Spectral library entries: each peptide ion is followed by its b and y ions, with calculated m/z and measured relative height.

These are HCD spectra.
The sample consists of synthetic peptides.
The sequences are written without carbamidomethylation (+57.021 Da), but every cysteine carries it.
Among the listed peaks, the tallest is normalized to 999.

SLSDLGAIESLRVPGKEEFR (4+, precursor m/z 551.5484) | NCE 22
175.1190 5 <y1>
201.1234 227 <b2>
226.1186 7 <y3^2>
288.1521 22 <y7^3>
288.1554 22 <b3>
322.1874 15 <y2>
403.1823 17 <b4>
482.9282 5 <y12^3>
516.2664 23 <b5>
520.6229 17 <y13^3>
544.3019 19 <y14^3>
563.3090 168 <y15^3>
601.0037 83 <y16^3>
639.3461 97 <y17^3>
644.3250 10 <b7>
659.3673 25 <y11^2>
668.3568 999 <y18^3>
706.0514 12 <y19^3>
723.8886 41 <y12^2>
757.4091 8 <b8>
780.4307 29 <y13^2>
815.9492 13 <y14^2>
844.4600 37 <y15^2>
862.4418 12 <y7>
901.0020 6 <y16^2>

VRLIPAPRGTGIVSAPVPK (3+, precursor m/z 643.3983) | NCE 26
147.1128 41 <y1>
172.1206 2 <y3^2>
244.1656 760 <y2>
256.1768 9 <b2>
369.2609 4 <b3>
440.2867 40 <y4>
452.2980 17 <b8^2>
482.3449 7 <b4>
598.3559 11 <y6>
616.3853 32 <b12^2>
650.4348 12 <b6>
665.9195 32 <b13^2>
697.4243 5 <y7>
709.4355 39 <b14^2>
723.9250 24 <y15^2>
744.9541 268 <b15^2>
780.4670 9 <y16^2>
793.4805 35 <b16^2>
837.0091 32 <y17^2>
843.0147 999 <b17^2>
1025.5990 6 <y11>

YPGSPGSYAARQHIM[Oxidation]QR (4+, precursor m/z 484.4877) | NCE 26
175.1190 13 <y1>
261.1234 81 <b2>
282.1521 32 <y4^2>
376.2014 13 <y9^3>
405.1768 57 <b4>
430.5559 33 <y10^3>
450.2129 46 <y3>
458.2180 10 <b13^3>
459.5666 13 <y11^3>
478.5737 57 <y12^3>
492.7614 12 <y7^2>
510.9247 999 <y13^3>
528.2800 84 <y8^2>
539.9353 159 <y14^3>
558.9425 249 <y15^3>
563.2970 28 <y4>
563.7985 138 <y9^2>
591.2934 563 <y16^3>
645.3302 109 <y10^2>
646.2831 29 <b7>
686.8233 13 <b13^2>
688.8463 86 <y11^2>
717.3569 130 <y12^2>
765.8834 275 <y13^2>
809.3994 57 <y14^2>
837.9101 91 <y15^2>

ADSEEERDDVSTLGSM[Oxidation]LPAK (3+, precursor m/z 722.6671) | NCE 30
147.1128 95 <y1>
187.0713 102 <b2>
218.1499 39 <y2>
274.1034 32 <b3>
315.2027 315 <y3>
360.1915 80 <y7^2>
416.7335 66 <y8^2>
428.2867 61 <y4>
524.1967 56 <b9^2>
573.7309 53 <b10^2>
617.2469 32 <b11^2>
662.3542 109 <y6>
719.3756 999 <y7>
832.4597 236 <y8>
882.4276 37 <y16^2>
933.5074 75 <y9>
990.4650 104 <y18^2>
1020.5394 99 <y10>
1047.3861 256 <b9>
1146.4546 153 <b10>
1233.4866 75 <b11>
1334.5343 87 <b12>

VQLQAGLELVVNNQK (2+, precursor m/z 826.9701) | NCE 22
147.1128 65 <y1>
228.1343 777 <b2>
275.1714 57 <y2>
341.2183 345 <b3>
389.2143 169 <y3>
469.2769 258 <b4>
503.2572 458 <y4>
540.3140 415 <b5>
597.3355 110 <b6>
602.3256 680 <y5>
656.8646 94 <y12^2>
701.3940 366 <y6>
710.4196 240 <b7>
713.4066 565 <y13^2>
777.4359 95 <y14^2>
814.4781 397 <y7>
839.4622 193 <b8>
943.5208 530 <y8>
952.5462 199 <b9>
1051.6146 334 <b10>
1056.6047 208 <y9>
1113.6262 999 <y10>
1150.6830 191 <b11>
1184.6633 807 <y11>
1264.7260 65 <b12>
1312.7219 427 <y12>
1425.8060 483 <y13>

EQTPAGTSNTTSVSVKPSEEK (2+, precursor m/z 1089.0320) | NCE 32
258.1085 218 <b2>
276.1554 70 <y2>
359.1561 115 <b3>
492.2300 83 <y4>
584.2675 41 <b6>
589.2828 999 <y5>
717.3777 393 <y6>
816.4462 85 <y7>
825.9127 46 <y16^2>
903.4782 381 <y8>
909.9576 737 <y18^2>
951.4580 72 <b19^2>
960.4814 222 <y19^2>
1002.5466 91 <y9>
1190.6263 128 <y11>
1291.6740 78 <y12>
1405.7169 86 <y13>
1492.7489 144 <y14>
1593.7966 77 <y15>
1650.8181 97 <y16>
1772.8661 25 <b18>
1818.9080 179 <y18>

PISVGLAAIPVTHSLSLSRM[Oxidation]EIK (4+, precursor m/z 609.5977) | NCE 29
147.1128 21 <y1>
211.1441 101 <b2>
260.1969 55 <y2>
298.1761 71 <b3>
397.2445 24 <b4>
439.5712 8 <y11^3>
454.2660 28 <b5>
473.2538 17 <y12^3>
490.2657 4 <y8^2>
506.2766 6 <y13^3>
538.6275 577 <y14^3>
567.3501 75 <b6>
576.3222 38 <y15^3>
590.3237 21 <y10^2>
623.6802 9 <y17^3>
638.3872 141 <b7>
658.8532 46 <y11^2>
661.3749 8 <y18^3>
680.3821 12 <y19^3>
709.4243 268 <b8>
726.0647 13 <b21^3>
742.4156 26 <y21^3>
758.9113 40 <y13^2>
779.4080 11 <y6>
807.4376 999 <y14^2>
822.5084 28 <b9>
863.9797 44 <y15^2>
899.4982 66 <y16^2>
935.0168 67 <y17^2>
979.5241 5 <y8>
991.5588 8 <y18^2>
1020.0695 39 <y19^2>
1179.6401 6 <y10>

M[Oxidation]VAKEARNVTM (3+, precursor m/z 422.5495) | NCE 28
150.0583 999 <y1>
247.1111 168 <b2>
251.1060 214 <y2>
318.1482 115 <b3>
401.7156 55 <b7^2>
446.2432 11 <b4>
458.7371 409 <b8^2>
474.7502 22 <y8^2>
508.2713 685 <b9^2>
510.2688 89 <y9^2>
558.7952 422 <b10^2>
559.8030 68 <y10^2>
575.2858 29 <b5>
620.3185 10 <y5>
691.3556 13 <y6>
820.3982 24 <y7>
916.4669 11 <b8>

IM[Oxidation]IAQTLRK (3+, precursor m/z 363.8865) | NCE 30
147.1128 169 <y1>
259.1765 64 <y4^2>
261.1267 508 <b2>
303.2139 135 <y2>
323.2057 150 <y5^2>
358.7243 434 <y6^2>
374.2108 145 <b3>
415.2664 526 <y7^2>
416.2980 236 <y3>
445.2479 109 <b4>
488.7841 689 <y8^2>
517.3456 617 <y4>
645.4042 487 <y5>
716.4413 999 <y6>
829.5254 54 <y7>

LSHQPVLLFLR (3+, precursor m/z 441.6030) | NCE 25
175.1190 87 <y1>
201.1234 13 <b2>
218.1394 31 <y3^2>
233.6241 25 <b4^2>
274.6814 92 <y4^2>
282.1505 113 <b5^2>
288.2030 151 <y2>
331.2234 29 <y5^2>
331.6847 178 <b6^2>
338.1823 37 <b3>
388.2267 58 <b7^2>
429.2840 21 <y7^2>
435.2714 871 <y3>
444.7687 14 <b8^2>
466.2408 303 <b4>
548.3555 968 <y4>
561.8428 8 <y9^2>
563.2936 126 <b5>
605.3588 44 <y10^2>
661.4396 999 <y5>
662.3621 398 <b6>
760.5080 17 <y6>
775.4461 227 <b7>
857.5607 31 <y7>
888.5302 25 <b8>
985.6193 10 <y8>

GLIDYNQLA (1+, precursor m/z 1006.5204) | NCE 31
171.1128 402 <b2>
284.1969 645 <b3>
399.2238 947 <b4>
562.2871 577 <b5>
676.3301 601 <b6>
804.3887 999 <b7>